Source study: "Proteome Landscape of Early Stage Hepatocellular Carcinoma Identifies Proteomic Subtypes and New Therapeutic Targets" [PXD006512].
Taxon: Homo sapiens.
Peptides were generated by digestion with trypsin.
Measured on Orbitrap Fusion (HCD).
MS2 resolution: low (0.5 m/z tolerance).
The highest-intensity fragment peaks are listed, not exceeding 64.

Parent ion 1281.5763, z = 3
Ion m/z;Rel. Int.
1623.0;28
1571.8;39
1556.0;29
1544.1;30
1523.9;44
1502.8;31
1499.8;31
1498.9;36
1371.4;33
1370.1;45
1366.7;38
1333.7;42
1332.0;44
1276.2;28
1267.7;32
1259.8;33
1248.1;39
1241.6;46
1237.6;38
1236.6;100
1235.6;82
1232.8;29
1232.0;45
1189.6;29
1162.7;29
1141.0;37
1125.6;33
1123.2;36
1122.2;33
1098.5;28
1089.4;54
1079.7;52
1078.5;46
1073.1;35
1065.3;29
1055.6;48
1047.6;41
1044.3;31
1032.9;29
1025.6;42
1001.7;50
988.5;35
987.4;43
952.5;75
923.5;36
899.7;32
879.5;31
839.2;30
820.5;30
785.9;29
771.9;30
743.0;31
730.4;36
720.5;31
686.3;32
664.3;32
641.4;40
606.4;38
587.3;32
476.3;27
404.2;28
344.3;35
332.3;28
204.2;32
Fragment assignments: y9 (1025.6), y11 (1235.6), y12 (1366.7), y22++ (1236.6), b6 (641.4), b11 (1078.5), b12 (1241.6), b15++ (785.9), b17++ (923.5), b19++ (1001.7), y3 or b3 (332.3)
Best candidate: AFITHAGSHGVYESIC[Carbamidomethyl]N[Deamidated]GVPM[Oxidation]VMMPLFGDQMDNAK picked at isotope +1 - 85%
Modifications: carbamidomethylation on C16, deamidation on N17 and oxidation on M21
Chemical formula: C166H253N43O52S5
Calculated monoisotopic mass: 3840.7078 Da
Intensity explained: 22%
Backbone bonds with an ion: 10 of 34
Order not fixed by the main ion series: A1-A6, G7-V11, S14-I15, C16-N17, G18-V19, P20-M23, P25-L26, F27-K35